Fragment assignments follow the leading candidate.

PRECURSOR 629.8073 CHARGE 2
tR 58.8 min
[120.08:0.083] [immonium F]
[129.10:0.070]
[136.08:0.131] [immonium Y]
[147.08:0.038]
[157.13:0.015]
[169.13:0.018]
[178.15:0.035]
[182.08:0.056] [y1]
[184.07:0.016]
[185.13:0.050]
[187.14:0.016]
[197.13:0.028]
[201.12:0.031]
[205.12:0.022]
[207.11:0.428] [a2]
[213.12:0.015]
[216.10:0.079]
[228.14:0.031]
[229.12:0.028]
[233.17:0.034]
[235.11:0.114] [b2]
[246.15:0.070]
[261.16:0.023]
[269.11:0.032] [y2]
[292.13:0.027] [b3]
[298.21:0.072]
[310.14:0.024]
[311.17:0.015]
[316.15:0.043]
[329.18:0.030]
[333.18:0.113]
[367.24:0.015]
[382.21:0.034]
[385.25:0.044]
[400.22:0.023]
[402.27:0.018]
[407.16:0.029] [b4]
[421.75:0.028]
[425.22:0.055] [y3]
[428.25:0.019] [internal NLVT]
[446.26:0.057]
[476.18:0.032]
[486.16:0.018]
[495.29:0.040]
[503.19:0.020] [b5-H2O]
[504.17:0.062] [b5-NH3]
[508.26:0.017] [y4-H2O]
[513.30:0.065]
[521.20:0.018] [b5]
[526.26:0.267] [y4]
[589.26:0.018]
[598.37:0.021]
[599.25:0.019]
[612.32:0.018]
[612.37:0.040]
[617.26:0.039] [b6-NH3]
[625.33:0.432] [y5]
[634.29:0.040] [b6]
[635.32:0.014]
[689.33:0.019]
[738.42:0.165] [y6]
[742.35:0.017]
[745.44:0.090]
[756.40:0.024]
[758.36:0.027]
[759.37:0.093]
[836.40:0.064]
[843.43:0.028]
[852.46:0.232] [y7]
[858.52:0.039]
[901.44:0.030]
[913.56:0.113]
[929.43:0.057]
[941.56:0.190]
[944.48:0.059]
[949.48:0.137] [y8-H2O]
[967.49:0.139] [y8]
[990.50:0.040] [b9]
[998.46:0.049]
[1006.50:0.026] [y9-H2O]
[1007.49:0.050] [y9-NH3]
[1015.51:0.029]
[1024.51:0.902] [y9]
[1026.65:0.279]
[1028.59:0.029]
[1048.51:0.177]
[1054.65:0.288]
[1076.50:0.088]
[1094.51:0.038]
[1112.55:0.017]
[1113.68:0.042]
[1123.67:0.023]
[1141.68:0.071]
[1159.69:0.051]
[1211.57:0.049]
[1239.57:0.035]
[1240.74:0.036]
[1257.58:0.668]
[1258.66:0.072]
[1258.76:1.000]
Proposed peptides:
1) SFGDNLVTRSY (prob. 0.99)
Modified residues: none
Calculated monoisotopic mass: 1257.5990 Da
Precursor mass error: +0.9 ppm
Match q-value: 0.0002
Protein match: Prelamin-A/C (LMNA, P02545)
Position in protein: 636-646
Taxon: Homo sapiens

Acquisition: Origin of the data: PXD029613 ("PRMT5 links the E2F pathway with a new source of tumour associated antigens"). The biological material was derived from Homo sapiens. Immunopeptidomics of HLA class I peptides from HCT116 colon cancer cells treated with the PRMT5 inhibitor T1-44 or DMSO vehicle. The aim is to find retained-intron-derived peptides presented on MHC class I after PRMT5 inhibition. HLA class I complexes immunoprecipitated with W6/32 antibody, eluted with acetic acid, peptides separated on ProSwift RP-1S into two pooled fractions (even/odd), label-free, Orbitrap Fusion Lumos. Conditions of this sample: strain: HCT116; material: colon cancer cells. These peptides were analyzed without prior protease digestion. The instrument used was Orbitrap Fusion Lumos.